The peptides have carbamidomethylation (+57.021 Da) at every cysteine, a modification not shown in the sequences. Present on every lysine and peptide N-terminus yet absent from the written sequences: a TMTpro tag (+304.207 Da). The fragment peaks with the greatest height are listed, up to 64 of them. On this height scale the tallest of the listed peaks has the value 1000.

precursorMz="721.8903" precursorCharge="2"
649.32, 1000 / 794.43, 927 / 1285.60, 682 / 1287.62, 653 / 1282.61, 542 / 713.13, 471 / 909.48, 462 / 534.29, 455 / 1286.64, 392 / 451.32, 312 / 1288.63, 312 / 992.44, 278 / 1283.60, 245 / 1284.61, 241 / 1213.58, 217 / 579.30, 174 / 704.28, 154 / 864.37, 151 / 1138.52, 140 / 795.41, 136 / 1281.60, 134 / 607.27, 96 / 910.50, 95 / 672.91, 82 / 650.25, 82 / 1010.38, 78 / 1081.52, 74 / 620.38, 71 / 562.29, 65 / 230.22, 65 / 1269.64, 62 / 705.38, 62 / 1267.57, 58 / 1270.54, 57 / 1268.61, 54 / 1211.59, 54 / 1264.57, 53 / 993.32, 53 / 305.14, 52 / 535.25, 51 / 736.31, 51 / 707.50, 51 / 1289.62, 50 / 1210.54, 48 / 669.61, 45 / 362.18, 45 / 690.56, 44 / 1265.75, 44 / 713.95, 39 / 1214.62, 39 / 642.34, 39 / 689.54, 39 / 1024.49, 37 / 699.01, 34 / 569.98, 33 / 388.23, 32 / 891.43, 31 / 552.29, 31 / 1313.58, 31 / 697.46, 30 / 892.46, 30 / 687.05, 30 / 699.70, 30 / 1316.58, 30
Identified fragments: {"y1+ +K": 451.32, "y2+ +Q": 579.30, "y3+ +Q": 707.50, "y4+ +S": 794.43, "y5+ +D": 909.48, "y6+ +D": 1024.49, "y7+ +G": 1081.52, "b1+ +G": 362.18, "b3+ +GD": 534.29, "b4+ +D": 649.32, "b5+ +S": 736.31, "b6+ +Q": 864.37, "b7+ +Q": 992.44, "y2-NH3+": 562.29, "y5-H2O+": 891.43, "parent-H2O++": 713.13, "b3+ iso1": 535.25, "b4+ iso1": 650.25, "y4+ iso1": 795.41, "y5+ iso1": 910.50, "b7+ iso1": 993.32}
Leading candidate: GGDDSQQK
Match confidence: near certain
Elemental formula: C47[13C]14H101N13[15N]4O22 | Mass error: +0.2 ppm | Share of listed intensity explained: 49% | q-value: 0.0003 | Protein's organism: Homo sapiens | Measured neutral mass: 1441.766 Da | Order not shown by the fragments: none

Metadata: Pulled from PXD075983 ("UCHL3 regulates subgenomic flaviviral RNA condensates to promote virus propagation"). Species: Homo sapiens. Sample details: strain: HEK293; material: streptavidin pulldown of cell lysate; extract: biotinylated proteins (BASU proximity labelling, streptavidin enrichment); mixed conditions: ZIKV sfRNA-BoxB or control RNA motif, Zika virus or mock infection. The protease here was trypsin. Precursors were fragmented using CID; instrument: Q Exactive HF. Low-resolution MS/MS; allow 0.5 m/z on fragment masses.